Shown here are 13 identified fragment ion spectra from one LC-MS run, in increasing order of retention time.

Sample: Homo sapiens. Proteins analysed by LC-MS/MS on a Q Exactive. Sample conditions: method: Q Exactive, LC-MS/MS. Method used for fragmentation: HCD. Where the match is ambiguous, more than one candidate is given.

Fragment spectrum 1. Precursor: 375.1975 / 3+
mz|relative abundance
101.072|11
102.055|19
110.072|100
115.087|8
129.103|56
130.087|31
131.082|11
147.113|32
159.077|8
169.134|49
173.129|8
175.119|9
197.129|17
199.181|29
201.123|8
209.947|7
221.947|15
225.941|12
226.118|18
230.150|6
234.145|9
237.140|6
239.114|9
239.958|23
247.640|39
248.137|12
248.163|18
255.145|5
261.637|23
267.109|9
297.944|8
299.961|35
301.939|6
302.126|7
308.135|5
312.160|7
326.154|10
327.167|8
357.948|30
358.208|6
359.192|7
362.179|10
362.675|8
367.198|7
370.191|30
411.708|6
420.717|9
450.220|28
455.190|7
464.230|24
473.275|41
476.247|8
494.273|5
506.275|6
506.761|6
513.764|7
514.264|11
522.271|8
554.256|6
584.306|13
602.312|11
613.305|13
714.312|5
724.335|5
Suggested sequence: PVSTHEPQTK (prob. 99%)
Stretches of unproven order: P7-Q8
Labelled peaks: Imm-Q (101.072) | Imm-E (102.055) | Imm-H (110.072) | y1-H2O (129.103) | y1-NH3 (130.087) | y1 (147.113) | a2 (169.134) | b2 (197.129) | int. PQ (226.118) | y2-H2O (230.150) | y4++ (237.140) | int. TH (239.114) | y2 (248.163) | b5++ (261.637) | int. HE (267.109) | b6++ (326.154) | int. PQT (327.167) | y3-H2O (358.208) | y3-NH3 (359.192) | b4-H2O (367.198) | y6++ (370.191) | y7-H2O++ (411.708) | y7++ (420.717) | int. STHE (455.190) | y8++ (464.230) | y4 (473.275) | a5 (494.273) | y9++ (513.764) | b5 (522.271) | y5-H2O (584.306) | y5 (602.312)

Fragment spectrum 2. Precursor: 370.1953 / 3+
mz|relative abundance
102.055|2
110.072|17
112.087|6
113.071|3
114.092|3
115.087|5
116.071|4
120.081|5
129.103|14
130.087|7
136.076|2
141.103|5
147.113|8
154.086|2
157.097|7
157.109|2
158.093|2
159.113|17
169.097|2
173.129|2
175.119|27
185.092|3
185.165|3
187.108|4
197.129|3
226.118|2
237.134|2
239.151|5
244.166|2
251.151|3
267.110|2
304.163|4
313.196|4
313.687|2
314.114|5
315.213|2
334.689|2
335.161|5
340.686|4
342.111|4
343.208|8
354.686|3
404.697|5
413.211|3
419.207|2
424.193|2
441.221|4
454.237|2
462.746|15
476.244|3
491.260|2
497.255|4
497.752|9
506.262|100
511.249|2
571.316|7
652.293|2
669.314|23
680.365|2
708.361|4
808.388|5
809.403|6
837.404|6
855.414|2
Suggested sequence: PSVRPMHER (prob. 99%)
Stretches of unproven order: P5-M6
Labelled peaks: Imm-E (102.055) | Imm-H (110.072) | Imm-R-NH3 (112.087) | a2 (157.097) | y1-H2O (157.109) | y1-NH3 (158.093) | int. SV-CO (159.113) | int. SV-H2O (169.097) | y1 (175.119) | b2 (185.092) | int. SV (187.108) | int. HE (267.110) | y2 (304.163) | y5++ (335.161) | int. SVR (343.208) | y6-NH3++ (404.697) | y6++ (413.211) | y3-NH3 (424.193) | y3 (441.221) | y7-NH3++ (454.237) | y7++ (462.746) | y8-H2O++ (497.255) | y8-NH3++ (497.752) | y8++ (506.262) | y5-NH3 (652.293) | y5 (669.314) | y6-NH3 (808.388)

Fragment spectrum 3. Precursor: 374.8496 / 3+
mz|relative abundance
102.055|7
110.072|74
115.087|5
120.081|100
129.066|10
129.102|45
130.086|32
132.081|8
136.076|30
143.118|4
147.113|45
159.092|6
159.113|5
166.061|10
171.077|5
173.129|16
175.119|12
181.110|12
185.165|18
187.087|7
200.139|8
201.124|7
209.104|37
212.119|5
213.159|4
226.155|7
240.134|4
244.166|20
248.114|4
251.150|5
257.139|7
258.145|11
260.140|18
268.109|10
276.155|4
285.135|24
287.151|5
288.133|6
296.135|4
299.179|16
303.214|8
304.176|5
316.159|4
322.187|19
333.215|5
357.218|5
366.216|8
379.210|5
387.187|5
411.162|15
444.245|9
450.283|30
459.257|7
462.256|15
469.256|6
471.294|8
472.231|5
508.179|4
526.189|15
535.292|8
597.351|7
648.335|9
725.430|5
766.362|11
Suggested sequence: HASDDFFRK (prob. 99%)
Stretches of unproven order: H1-A2
Labelled peaks: Imm-H (110.072) | Imm-F (120.081) | y1-H2O (129.102) | y1-NH3 (130.086) | y1 (147.113) | a2 (181.110) | b2 (209.104) | b3 (296.135) | y4++ (299.179) | y2 (303.214) | int. FR (304.176) | b4 (411.162) | y3 (450.283) | b5-H2O (508.179) | b5 (526.189) | y4 (597.351)

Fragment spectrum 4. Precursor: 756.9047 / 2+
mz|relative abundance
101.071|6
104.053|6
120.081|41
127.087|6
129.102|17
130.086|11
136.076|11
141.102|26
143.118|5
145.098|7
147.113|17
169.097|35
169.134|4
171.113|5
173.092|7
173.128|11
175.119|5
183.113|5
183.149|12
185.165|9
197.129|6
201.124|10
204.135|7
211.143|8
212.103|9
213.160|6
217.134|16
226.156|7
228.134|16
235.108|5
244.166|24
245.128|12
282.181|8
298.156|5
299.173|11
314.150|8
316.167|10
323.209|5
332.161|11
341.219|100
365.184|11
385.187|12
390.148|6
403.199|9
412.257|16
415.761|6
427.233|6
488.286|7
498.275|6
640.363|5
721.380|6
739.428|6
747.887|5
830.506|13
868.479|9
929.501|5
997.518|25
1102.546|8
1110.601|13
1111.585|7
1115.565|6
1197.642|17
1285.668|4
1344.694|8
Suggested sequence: APFSIEEVEVAPPK (prob. 99%)
Stretches of unproven order: E9-V10
Labelled peaks: Imm-F (120.081) | y1-H2O (129.102) | y1-NH3 (130.086) | a2 (141.102) | int. VA-CO (143.118) | y1 (147.113) | b2 (169.097) | int. VA (171.113) | int. SI-CO (173.128) | int. SI-H2O (183.113) | int. SI (201.124) | int. PF-CO (217.134) | y2-H2O (226.156) | int. FS (235.108) | y2 (244.166) | int. PF (245.128) | b3-H2O (298.156) | int. PFS-H2O (314.150) | b3 (316.167) | y3-H2O (323.209) | int. PFS (332.161) | y3 (341.219) | b4-H2O (385.187) | b4 (403.199) | y4 (412.257) | b5-H2O (498.275) | y6 (640.363) | y13++ (721.380) | y7 (739.428) | precursor-H2O++ (747.887) | y8 (868.479) | y9 (997.518) | y10 (1110.601) | y11 (1197.642) | y12 (1344.694)

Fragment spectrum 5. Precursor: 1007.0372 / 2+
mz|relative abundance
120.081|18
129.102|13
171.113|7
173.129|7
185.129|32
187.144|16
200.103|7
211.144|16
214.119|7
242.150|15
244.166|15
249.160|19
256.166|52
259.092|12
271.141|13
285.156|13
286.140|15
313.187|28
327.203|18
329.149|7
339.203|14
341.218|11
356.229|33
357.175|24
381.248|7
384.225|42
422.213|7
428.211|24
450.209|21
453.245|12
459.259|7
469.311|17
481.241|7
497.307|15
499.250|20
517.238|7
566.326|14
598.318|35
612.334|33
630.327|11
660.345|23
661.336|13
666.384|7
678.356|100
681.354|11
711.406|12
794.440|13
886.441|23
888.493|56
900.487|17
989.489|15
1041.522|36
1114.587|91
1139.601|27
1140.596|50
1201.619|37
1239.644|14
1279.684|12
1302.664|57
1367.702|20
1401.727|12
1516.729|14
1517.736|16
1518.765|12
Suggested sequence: IAAAGLDVTSPEPLPTNHPL (prob. 99%)
Stretches of unproven order: I1-A2, P11-E12, P13-L14, P15-L20
Labelled peaks: int. GL (171.113) | b2 (185.129) | int. AAG (200.103) | y2-H2O (211.144) | int. AAA (214.119) | int. AGL (242.150) | b3 (256.166) | int. AAAG (271.141) | int. GLD (286.140) | int. AAGL (313.187) | b4 (327.203) | a5 (356.229) | int. AGLD (357.175) | b5 (384.225) | int. PTNH (450.209) | a6 (469.311) | b6 (497.307) | b7 (612.334) | y6-H2O (660.345) | y6-NH3 (661.336) | y6 (678.356) | b8 (711.406) | b9-H2O (794.440) | y8 (888.493) | y10 (1114.587) | y11 (1201.619) | y12 (1302.664) | y13 (1401.727)

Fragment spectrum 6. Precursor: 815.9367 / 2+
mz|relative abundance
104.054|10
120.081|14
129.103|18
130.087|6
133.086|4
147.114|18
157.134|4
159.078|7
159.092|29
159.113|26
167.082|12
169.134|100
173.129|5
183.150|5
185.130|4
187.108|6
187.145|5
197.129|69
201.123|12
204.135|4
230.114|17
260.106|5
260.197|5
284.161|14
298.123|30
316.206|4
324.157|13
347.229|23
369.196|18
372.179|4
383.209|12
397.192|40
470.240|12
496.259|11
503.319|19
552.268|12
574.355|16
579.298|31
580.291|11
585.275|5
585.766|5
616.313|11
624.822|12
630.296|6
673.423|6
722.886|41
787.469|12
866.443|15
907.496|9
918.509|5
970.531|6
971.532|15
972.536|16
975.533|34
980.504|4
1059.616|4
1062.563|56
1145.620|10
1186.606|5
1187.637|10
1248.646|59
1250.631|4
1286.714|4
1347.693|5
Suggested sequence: SVPVWSGMNVAGVSLK (prob. 99%)
Stretches of unproven order: S1-V2, G12-V13
Labelled peaks: Imm-M (104.054) | y1-H2O (129.103) | y1-NH3 (130.087) | y1 (147.114) | Imm-W (159.092) | a2 (159.113) | int. VP-CO (169.134) | int. SL-CO (173.129) | b2 (187.108) | int. VP (197.129) | int. SL (201.123) | y2 (260.197) | b3 (284.161) | y3 (347.229) | int. PVW (383.209) | int. PVWS (470.240) | y5 (503.319) | y6 (574.355) | y12-NH3++ (616.313) | y12++ (624.822) | y7 (673.423) | y14++ (722.886) | y8 (787.469) | y9 (918.509) | y10 (975.533) | y11 (1062.563) | y12 (1248.646)

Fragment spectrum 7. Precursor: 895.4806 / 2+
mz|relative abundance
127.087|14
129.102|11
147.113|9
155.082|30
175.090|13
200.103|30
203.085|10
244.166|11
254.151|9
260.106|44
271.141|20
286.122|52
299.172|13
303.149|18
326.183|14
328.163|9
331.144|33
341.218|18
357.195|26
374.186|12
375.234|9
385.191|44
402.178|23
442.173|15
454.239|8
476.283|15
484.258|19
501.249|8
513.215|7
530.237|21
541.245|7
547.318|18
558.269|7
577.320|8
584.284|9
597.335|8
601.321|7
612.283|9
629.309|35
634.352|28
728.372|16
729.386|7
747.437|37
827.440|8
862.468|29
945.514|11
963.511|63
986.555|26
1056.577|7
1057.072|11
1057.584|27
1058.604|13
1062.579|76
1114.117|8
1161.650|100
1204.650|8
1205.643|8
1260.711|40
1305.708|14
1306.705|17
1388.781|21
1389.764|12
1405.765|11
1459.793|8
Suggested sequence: AMGAAQVVVTDLSATRLS (prob. 99%)
Stretches of unproven order: A1-M2, R16-S18
Labelled peaks: a2 (175.090) | int. AQ (200.103) | b2 (203.085) | b3 (260.106) | int. AAQ (271.141) | int. AQV (299.172) | a4 (303.149) | int. GAAQ (328.163) | b4 (331.144) | a5 (374.186) | y3 (375.234) | b5 (402.178) | y4 (476.283) | b6-NH3 (513.215) | b6 (530.237) | y5 (547.318) | b7-NH3 (612.283) | b7 (629.309) | y6 (634.352) | b8 (728.372) | y7 (747.437) | b9 (827.440) | y8 (862.468) | y9-H2O (945.514) | y9 (963.511) | y10 (1062.579) | y11 (1161.650) | y12 (1260.711) | y13 (1388.781) | y14 (1459.793)

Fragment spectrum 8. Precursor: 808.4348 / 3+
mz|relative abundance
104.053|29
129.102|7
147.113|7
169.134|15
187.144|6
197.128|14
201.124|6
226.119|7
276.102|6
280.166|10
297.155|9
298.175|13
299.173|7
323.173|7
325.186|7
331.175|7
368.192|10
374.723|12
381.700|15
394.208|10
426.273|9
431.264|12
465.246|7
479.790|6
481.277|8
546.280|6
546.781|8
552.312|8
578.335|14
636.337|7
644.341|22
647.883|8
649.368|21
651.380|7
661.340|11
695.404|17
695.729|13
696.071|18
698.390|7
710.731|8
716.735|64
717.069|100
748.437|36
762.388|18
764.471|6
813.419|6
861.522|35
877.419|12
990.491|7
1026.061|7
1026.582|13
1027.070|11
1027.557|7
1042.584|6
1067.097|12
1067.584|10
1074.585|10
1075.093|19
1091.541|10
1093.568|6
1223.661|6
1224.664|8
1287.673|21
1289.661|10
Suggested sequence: SGMPPGAAAIAVLPVTLDTPM[Oxidation]NRK (prob. 90%)
Stretches of unproven order: S1-M3, P5-L13, P14-V15, P20-R23
Labelled peaks: Imm-M (104.053) | y1-H2O (129.102) | y1 (147.113) | int. PGA (226.119) | b3 (276.102) | int. PVT-H2O (280.166) | int. PGAA (297.155) | int. PVT (298.175) | y5-CH4SO++ (299.173) | int. PPGA (323.173) | y5++ (331.175) | int. PGAAA (368.192) | y6++ (381.700) | int. PPGAA (394.208) | int. PPGAAA (465.246) | int. PGAAAI (481.277) | y9++ (546.280) | y11++ (644.341) | y5 (661.340) | y6-CH4SO (698.390) | y21+++ (716.735) | y21+++ 13C (717.069) | y6 (762.388) | y7-CH4SO (813.419) | y7 (877.419) | y8 (990.491) | y20++ (1026.061) | y9-CH4SO (1027.557) | y21++ (1074.585) | y21++ 13C (1075.093) | y9 (1091.541) | y11 (1287.673)

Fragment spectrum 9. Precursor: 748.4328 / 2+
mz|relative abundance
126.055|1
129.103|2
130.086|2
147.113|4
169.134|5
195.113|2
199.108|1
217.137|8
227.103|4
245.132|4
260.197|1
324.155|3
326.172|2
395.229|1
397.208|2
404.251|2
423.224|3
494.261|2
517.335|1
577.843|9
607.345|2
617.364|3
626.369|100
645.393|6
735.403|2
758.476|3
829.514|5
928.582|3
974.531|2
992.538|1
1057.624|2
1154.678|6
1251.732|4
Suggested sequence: IMPPEVAIGALGSIK (prob. 99%)
Stretches of unproven order: I1-M2, G9-A10, G12-S13
Labelled peaks: y1-H2O (129.103) | y1-NH3 (130.086) | y1 (147.113) | int. PP (195.113) | int. PE-CO (199.108) | a2 (217.137) | int. PE (227.103) | b2 (245.132) | y2 (260.197) | int. PPE (324.155) | int. PEV (326.172) | int. PEVA (397.208) | y4 (404.251) | int. PPEV (423.224) | int. PPEVA (494.261) | y5 (517.335) | y12++ (577.843) | int. PPEVAI (607.345) | y13-H2O++ (617.364) | y13++ (626.369) | y7 (645.393) | y8 (758.476) | y9 (829.514) | y10 (928.582) | y11 (1057.624) | y12 (1154.678) | y13 (1251.732)

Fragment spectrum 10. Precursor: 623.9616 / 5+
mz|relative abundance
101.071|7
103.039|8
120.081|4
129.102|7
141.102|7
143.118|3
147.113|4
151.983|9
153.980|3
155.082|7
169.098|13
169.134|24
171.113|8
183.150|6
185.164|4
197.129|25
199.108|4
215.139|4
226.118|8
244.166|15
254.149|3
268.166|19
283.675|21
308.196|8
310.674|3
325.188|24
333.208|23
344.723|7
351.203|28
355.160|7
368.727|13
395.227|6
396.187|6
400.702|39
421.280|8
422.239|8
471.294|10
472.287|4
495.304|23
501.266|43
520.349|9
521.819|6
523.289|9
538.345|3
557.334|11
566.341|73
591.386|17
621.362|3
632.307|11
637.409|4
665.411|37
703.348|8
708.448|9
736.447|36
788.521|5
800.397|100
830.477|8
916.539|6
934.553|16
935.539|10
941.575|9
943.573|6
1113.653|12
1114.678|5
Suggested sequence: RAPAVAVAPTPVQPPIIVAPVATVPAMPQEK (prob. 90%)
Stretches of unproven order: R1-V5, P9-T10, P11-V24, P28-E30
Labelled peaks: Imm-Q (101.071) | y1-H2O (129.102) | int. AP-CO (141.102) | int. AV-CO (143.118) | y1 (147.113) | int. AP (169.098) | int. PV-CO (169.134) | int. AV (171.113) | int. PV (197.129) | int. PT (199.108) | int. QP (226.118) | int. PAV (268.166) | b6++ (283.675) | int. PPI (308.196) | int. PVQ (325.188) | b7++ (333.208) | int. PQE (355.160) | b8++ (368.727) | int. PTPV (395.227) | y7++ (400.702) | int. PPII (421.280) | int. PVQP (422.239) | b5 (495.304) | y4 (501.266) | int. PPIIV (520.349) | int. PTPVQ (523.289) | a6 (538.345) | b6 (566.341) | int. PPIIVA (591.386) | y5 (632.307) | b7 (665.411) | y6 (703.348) | a8 (708.448) | b8 (736.447) | y7 (800.397) | b10-H2O (916.539) | b10 (934.553) | b12-NH3 (1113.653)

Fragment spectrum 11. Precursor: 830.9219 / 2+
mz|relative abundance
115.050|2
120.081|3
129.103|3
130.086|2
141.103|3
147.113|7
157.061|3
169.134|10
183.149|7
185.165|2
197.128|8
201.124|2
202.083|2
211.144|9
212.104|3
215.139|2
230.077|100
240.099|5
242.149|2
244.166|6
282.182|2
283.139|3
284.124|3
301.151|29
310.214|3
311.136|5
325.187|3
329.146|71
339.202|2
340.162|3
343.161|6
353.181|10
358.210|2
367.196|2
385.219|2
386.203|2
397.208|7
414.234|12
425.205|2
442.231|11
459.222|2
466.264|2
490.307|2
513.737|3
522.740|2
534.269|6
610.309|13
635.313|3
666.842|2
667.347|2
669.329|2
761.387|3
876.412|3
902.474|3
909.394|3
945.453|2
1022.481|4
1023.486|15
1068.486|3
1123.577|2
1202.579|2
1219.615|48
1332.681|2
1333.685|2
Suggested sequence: NN[Deamidated]VLPVFDNLMQQK (prob. 85%); or N[Deamidated]NVLPVFDNLMQQK (prob. 15%)
The doubt is over which residue is modified.
Stretches of unproven order: N1-N2, P5-V6, N9-L10, M11-Q13
Labelled peaks for the first candidate: Imm-F (120.081) | y1-H2O (129.103) | y1-NH3 (130.086) | y1 (147.113) | int. PV-CO (169.134) | int. LP-CO (183.149) | int. PV (197.128) | a2 (202.083) | int. LP (211.144) | b2 (230.077) | a3 (301.151) | int. VLP (310.214) | b3-H2O (311.136) | b3 (329.146) | int. DNL (343.161) | y3-H2O (385.219) | y3-NH3 (386.203) | a4 (414.234) | b4-NH3 (425.205) | b4 (442.231) | int. PVFD (459.222) | y4 (534.269) | y10++ (610.309) | y11++ (666.842) | y11++ 13C (667.347) | y6 (761.387) | y7 (876.412) | y8 (1023.486) | y10-NH3 (1202.579) | y10 (1219.615) | y11 (1332.681) | y11 13C (1333.685)

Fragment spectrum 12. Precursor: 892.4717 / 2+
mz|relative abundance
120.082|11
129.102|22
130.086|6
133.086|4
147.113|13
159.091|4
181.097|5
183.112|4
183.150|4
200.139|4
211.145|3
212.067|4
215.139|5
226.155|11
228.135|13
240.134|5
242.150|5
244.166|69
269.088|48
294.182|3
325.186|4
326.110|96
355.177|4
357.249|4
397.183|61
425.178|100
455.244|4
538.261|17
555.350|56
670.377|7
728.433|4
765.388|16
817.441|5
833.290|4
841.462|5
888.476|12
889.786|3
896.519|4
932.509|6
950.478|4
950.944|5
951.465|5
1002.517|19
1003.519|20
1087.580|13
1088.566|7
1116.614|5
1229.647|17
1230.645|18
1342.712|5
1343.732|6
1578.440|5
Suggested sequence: GNGGGVINLNAFDPTLPK (prob. 95%)
Stretches of unproven order: G1-V6, N8-L9, P14-T15
Labelled peaks: Imm-F (120.082) | y1-H2O (129.102) | y1-NH3 (130.086) | y1 (147.113) | int. LP-CO (183.150) | int. IN-CO (200.139) | int. LP (211.145) | b3-NH3 (212.067) | int. TL (215.139) | y2-H2O (226.155) | int. IN (228.135) | y2 (244.166) | b4-NH3 (269.088) | b5-NH3 (326.110) | y3 (357.249) | b6-NH3 (425.178) | b7-NH3 (538.261) | y5 (555.350) | y6 (670.377) | b9-NH3 (765.388) | y7 (817.441) | y8 (888.476) | b11-NH3 (950.478) | y9 (1002.517) | y9 13C (1003.519) | y11 (1229.647) | y11 13C (1230.645) | y12 (1342.712)

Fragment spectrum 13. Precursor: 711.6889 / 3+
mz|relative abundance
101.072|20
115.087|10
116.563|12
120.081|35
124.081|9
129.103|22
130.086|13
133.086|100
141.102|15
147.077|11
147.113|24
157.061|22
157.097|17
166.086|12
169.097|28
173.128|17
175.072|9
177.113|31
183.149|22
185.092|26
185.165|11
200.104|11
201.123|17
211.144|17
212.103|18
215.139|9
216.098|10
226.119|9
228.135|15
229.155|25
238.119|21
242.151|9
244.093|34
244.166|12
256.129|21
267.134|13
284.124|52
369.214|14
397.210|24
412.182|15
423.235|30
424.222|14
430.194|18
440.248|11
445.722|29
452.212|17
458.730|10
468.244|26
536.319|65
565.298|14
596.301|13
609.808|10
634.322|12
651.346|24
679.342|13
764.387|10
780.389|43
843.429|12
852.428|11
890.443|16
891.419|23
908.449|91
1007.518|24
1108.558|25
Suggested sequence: SSSPAPADIAQTVQEDLRTF (prob. 99%)
Stretches of unproven order: S3-A5, P6-Q11
Labelled peaks: Imm-Q (101.072) | Imm-F (120.081) | int. PA-CO (141.102) | a2 (147.077) | b2-H2O (157.061) | int. SP-CO (157.097) | y1 (166.086) | int. PA (169.097) | int. TV-CO (173.128) | b2 (175.072) | int. SP (185.092) | int. AQ (200.104) | int. TV (201.123) | int. VQ (228.135) | int. SPA-H2O (238.119) | b3-H2O (244.093) | int. SPA (256.129) | y2 (267.134) | int. PAD (284.124) | int. PADI (397.210) | b5-H2O (412.182) | y3 (423.235) | b5 (430.194) | y7-H2O++ (445.722) | int. PAPAD (452.212) | int. PADIA (468.244) | y4 (536.319) | int. PAPADI (565.298) | int. PADIAQ (596.301) | y10-H2O++ (609.808) | y5-NH3 (634.322) | y5 (651.346) | y6 (780.389) | y15-H2O++ (843.429) | y15++ (852.428) | y7-H2O (890.443) | y7-NH3 (891.419) | y7 (908.449) | y8 (1007.518) | y9 (1108.558)